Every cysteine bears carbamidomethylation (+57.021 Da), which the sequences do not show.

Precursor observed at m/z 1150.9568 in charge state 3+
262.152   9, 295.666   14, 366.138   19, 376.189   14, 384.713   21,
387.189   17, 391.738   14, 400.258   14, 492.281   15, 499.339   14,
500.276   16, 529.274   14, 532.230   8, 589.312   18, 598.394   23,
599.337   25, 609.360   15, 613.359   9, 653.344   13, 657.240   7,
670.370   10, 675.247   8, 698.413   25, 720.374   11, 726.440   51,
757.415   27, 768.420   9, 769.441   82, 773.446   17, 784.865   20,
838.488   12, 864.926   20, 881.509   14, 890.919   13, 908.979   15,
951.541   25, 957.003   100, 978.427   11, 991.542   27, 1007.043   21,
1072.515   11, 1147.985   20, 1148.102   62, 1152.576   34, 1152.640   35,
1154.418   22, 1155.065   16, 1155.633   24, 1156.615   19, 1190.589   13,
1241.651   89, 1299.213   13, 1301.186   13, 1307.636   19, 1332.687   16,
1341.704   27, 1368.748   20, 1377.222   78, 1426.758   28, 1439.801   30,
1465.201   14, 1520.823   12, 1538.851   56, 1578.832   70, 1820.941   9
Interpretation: VAVSEIVASIWNVAVPESQDKPPIQEFSGILK
Assignment confidence: strong, 90%
Modifications: none; Molecular formula: C158H252N38O48; Monoisotopic mass: 3449.8446 Da; Mass error: +1.1 ppm; Matched intensity: 39%; Bond coverage: 7 of 31; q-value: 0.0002; Neutral mass: 3449.849 Da; Residues whose order the peaks leave open: V1-I6, S9-I10, N12-V13, A14-V15, P16-K32
What each peak is: int(AVSE) 387.19 | b6 599.34 | b7 698.41 | b8 769.44 | b10-H2O 951.54 | y17++ 957.00 | b11 1155.63 | y22++ 1241.65 | y24-H2O++ 1332.69 | y24++ 1341.70 | b13 1368.75 | y25++ 1377.22 | y26++ 1426.76 | b15 1538.85

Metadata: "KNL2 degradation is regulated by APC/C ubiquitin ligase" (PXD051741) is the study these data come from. Species of origin: Arabidopsis thaliana. Recorded for this sample: extract: IgG bead affinity purification, in-gel tryptic digest. Protein digestion was performed with trypsin. Note that the instrument was maXis.